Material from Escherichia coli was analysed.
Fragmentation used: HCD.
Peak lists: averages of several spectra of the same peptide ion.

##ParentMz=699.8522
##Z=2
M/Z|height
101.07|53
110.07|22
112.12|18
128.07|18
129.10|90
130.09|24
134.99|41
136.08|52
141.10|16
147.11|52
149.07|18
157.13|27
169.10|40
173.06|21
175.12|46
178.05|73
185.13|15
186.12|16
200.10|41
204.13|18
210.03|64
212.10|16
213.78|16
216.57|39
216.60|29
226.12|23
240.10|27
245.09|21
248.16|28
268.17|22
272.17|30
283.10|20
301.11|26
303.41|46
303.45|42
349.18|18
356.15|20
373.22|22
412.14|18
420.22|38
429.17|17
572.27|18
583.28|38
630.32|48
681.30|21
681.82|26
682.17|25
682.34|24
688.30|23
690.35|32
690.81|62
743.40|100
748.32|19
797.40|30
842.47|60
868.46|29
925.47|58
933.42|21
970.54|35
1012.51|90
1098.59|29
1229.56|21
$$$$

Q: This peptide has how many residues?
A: Its length is 12 residues.

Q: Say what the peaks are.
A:
y6 743.40
y7 842.47
Q immonium 101.07
y5 630.32
y1 175.12
y8 970.54
y2 272.17
y9 1098.59
b3 301.11
y3 373.22
b2 173.06
b3-H2O 283.10
b4-NH3 412.14
b4 429.17

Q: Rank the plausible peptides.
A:
  DGQQQVLEQTPR (0.99)